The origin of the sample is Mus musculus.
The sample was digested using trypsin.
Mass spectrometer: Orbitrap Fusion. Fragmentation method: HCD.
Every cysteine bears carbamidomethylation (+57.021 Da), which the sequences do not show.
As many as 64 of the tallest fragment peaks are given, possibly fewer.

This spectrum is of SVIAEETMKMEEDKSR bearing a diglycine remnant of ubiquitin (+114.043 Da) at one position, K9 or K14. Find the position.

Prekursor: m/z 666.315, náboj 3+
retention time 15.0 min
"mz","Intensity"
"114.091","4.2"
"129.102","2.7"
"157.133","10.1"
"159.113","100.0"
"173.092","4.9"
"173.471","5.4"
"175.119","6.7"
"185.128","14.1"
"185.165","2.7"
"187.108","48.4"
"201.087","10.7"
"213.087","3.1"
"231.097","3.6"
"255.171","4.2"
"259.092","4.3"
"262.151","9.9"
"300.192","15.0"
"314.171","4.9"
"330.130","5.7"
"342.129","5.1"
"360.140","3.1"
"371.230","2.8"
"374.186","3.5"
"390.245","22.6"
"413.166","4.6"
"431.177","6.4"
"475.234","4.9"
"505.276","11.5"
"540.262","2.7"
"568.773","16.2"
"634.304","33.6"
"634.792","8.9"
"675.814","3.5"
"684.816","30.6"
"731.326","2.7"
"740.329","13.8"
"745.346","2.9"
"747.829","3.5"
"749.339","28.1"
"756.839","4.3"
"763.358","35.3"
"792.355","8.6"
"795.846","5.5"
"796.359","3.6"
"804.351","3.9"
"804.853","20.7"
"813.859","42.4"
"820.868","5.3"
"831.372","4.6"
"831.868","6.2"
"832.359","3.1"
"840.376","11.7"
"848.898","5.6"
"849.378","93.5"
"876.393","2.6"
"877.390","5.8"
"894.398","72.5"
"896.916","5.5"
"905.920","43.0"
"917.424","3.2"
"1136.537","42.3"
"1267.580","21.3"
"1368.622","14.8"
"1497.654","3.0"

site: K9 | peptide: SVIAEETMK[GG]MEEDKSR. A modification at K9 accounts for y3 at 390.245, y6 at 763.358 and y7 at 894.398, whereas one at K14 does not.

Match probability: 0.99
Matched peaks: internal-IA-CO 157.133, a2 159.113, internal-AE-CO 173.092, y1 175.119, internal-IA 185.128, b2 187.108, internal-AE 201.087, internal-ET-H2O 213.087, internal-ET 231.097, internal-EE 259.092, y2 262.151, b3 300.192, internal-IAE 314.171, internal-AEE 330.130, internal-EET-H2O 342.129, internal-EET 360.140, b4 371.230, internal-MK[GG] 374.186, y3 390.245, internal-AEET 431.177, internal-TMK[GG] 475.234, y4 505.276, y8^2 568.773, y10-H2O^2 675.814, y10^2 684.816, y11-H2O^2 740.329, y6-H2O 745.346, y11^2 749.339, y6 763.358, b13^2 804.351, y12-H2O^2 804.853, y12^2 813.859, y13-H2O^2 840.376, y13^2 849.378, y7-H2O 876.393, y7 894.398, y14-H2O^2 896.916, y14^2 905.920, y8 1136.537, y9 1267.580, y10 1368.622